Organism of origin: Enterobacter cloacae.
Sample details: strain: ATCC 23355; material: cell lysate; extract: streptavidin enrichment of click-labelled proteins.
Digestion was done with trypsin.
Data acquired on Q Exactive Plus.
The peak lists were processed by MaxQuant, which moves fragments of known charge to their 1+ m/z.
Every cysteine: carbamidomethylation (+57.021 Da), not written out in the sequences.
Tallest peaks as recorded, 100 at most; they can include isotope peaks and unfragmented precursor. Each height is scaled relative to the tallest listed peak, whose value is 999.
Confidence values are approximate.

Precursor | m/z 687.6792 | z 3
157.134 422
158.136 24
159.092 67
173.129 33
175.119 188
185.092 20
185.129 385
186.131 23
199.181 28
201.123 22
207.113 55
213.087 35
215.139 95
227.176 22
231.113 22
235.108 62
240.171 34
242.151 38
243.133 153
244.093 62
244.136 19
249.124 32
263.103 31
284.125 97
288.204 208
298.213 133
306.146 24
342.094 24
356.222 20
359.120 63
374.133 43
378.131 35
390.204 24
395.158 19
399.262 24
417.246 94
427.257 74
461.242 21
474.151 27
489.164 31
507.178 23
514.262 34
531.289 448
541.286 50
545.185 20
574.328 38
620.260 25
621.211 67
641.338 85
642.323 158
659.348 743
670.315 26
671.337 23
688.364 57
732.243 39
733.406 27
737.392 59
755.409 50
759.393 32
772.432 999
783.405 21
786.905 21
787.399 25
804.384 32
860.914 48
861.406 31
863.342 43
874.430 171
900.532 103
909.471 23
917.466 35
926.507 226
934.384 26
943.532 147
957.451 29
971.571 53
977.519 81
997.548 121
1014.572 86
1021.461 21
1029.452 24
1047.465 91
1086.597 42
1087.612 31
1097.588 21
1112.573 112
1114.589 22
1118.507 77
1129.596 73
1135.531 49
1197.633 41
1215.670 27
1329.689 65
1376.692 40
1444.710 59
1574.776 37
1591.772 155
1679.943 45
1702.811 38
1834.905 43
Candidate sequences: {"ALLEFDDQDAK[+43.0058]LQNEIR": "good"}
Mods: carbamylation on K11
Calculated mass: 2060.0174 Da
Intensity explained: 70%
Backbone bonds with an ion: 14 of 16
Peak annotations: 175.119 (y1) | 288.204 (y2) | 417.246 (y3) | 531.289 (y4) | 659.348 (y5) | 772.432 (y6) | 943.532 (y7) | 1014.572 (y8) | 1129.596 (y9) | 185.129 (b2) | 298.213 (b3) | 427.257 (b4) | 574.328 (b5) | 804.384 (b7) | 1047.465 (b9) | 1118.507 (b10) | 514.262 (y4-NH3) | 641.338 (y5-H2O) | 642.323 (y5-NH3) | 755.409 (y6-NH3) | 926.507 (y7-NH3) | 997.548 (y8-NH3) | 1112.573 (y9-NH3) | 671.337 (b6-H2O) | 1029.452 (b9-H2O) | 157.134 (a2) | 399.262 (a4) | 199.181 (int. LL-CO) | 215.139 (int. LE-CO) | 227.176 (int. LL) | 235.108 (int. FD-CO) | 242.151 (int. LQ) | 243.133 (int. LE) | 244.093 (int. DQ) | 263.103 (int. FD) | 356.222 (int. LLE) | 359.120 (int. DDQ) | 378.131 (int. FDD) | 390.204 (int. LEF) | 474.151 (int. DDQD) | 158.136 (a2 iso1) | 186.131 (b2 iso1) | 244.136 (int. LE iso1)